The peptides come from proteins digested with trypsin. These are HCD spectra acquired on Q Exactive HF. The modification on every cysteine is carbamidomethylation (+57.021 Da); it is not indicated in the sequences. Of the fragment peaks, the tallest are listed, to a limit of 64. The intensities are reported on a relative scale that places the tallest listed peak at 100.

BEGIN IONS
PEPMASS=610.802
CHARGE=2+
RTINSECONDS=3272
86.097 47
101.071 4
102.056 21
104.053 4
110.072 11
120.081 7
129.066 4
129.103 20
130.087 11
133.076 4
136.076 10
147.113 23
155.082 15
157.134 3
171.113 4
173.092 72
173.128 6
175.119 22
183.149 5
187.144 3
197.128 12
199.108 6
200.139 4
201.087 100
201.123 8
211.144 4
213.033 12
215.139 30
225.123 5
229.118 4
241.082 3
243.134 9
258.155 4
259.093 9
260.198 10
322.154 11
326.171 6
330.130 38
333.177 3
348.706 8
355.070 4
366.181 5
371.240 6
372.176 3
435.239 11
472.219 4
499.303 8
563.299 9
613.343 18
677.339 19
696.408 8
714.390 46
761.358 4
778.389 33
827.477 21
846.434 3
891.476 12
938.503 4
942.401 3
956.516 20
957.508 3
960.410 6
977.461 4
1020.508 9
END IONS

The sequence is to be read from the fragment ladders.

Given a precursor m/z of 610.802 and a charge of 2+, the neutral mass equals 1219.589 Da.

We read the y series from the C-terminus, starting from water plus a proton (19.018):
y1 175.119: +156.101 = R
y2 322.154: +147.035 = M(+15.99)
y3 435.239: +113.085 = L/I
y4 563.299: +128.060 = Q
y5 677.339: +114.040 = N
y6 778.389: +101.050 = T
y7 891.476: +113.087 = L/I
y8 1020.508: +129.032 = E
From the last y ion up to MH+: 200.09 = a gap consistent with A + E

b series, reading in from the N-terminus, initial value a proton (1.007):
b2 201.087: +200.080 = a gap consistent with A + E
b3 330.130: +129.043 = E

These steps get as far as [200.080]ELTNQLM[Oxidation]R, leaving the gaps open. Read L as L or I.

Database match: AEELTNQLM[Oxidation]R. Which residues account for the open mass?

AE accounts for the 200.080 gap (calc. 200.080).
The peptide's calculated mass is 1219.587 Da.

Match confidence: almost certain
Fragment annotation: 201.087 [b2], 173.092 [a2], 86.097 [Imm-L/I], 714.390 [y6-CH4SO], 330.130 [b3], 778.389 [y6], 215.139 [internal LT], 175.119 [y1], 102.056 [Imm-E], 827.477 [y7-CH4SO], 956.516 [y8-CH4SO], 677.339 [y5], 613.343 [y5-CH4SO], 197.128 [internal LT-H2O], 891.476 [y7], 435.239 [y3], 322.154 [y2], 563.299 [y4], 1020.508 [y8], 259.093 [internal EE], 243.134 [internal EL], 371.240 [y3-CH4SO], 225.123 [internal EL-H2O], 761.358 [y6-NH3], 101.071 [Imm-Q], 104.053 [Imm-M], 258.155 [y2-CH4SO], 241.082 [internal EE-H2O], 372.176 [internal EEL], 187.144 [internal LT-CO]